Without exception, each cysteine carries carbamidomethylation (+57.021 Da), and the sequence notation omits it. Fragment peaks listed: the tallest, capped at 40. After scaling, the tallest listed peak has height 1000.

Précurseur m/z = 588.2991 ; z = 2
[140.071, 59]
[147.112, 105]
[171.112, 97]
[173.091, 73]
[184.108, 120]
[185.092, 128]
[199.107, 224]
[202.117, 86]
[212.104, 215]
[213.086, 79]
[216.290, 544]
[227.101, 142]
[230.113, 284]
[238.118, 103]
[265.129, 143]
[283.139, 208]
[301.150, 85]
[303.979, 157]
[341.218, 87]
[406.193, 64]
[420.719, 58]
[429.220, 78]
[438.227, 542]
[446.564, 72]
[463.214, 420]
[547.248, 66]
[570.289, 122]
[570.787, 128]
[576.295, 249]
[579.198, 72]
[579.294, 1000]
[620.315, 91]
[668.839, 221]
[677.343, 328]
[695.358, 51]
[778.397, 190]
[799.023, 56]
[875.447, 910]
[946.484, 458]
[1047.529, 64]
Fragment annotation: 147.112: y1, 171.112: internal-LG, 173.091: internal-TA, 199.107: internal-PT, 202.117: a2, 212.104: b2-18, 213.086: b2-17, 230.113: b2, 283.139: b3-18, 301.150: b3, 406.193: y4, 429.220: y9-18(2+), 438.227: y9(2+), 463.214: y5, 576.295: y6, 579.294: parent-18(2+), 677.343: y7, 778.397: y8, 875.447: y9, 946.484: y10, 1047.529: y11
Best hit: QTAPTTLGGSN(+0.98)K (fairly high)
Calculated monoisotopic mass: 1174.5830 Da | Error: +0.6 ppm | Matched intensity: 70% | Backbone bonds with an ion: 9 of 11 | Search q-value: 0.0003 | Protein match: Microtubule-associated protein 4 (MAP4, P36225) | Residues: 674-685 | Species: Bos taurus

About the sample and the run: Taxonomy: Bos taurus. Sample conditions: material: hypothalamic arcuate nucleus. Digest: trypsin. Peptides were fragmented with HCD and the spectra were recorded on Q Exactive HF.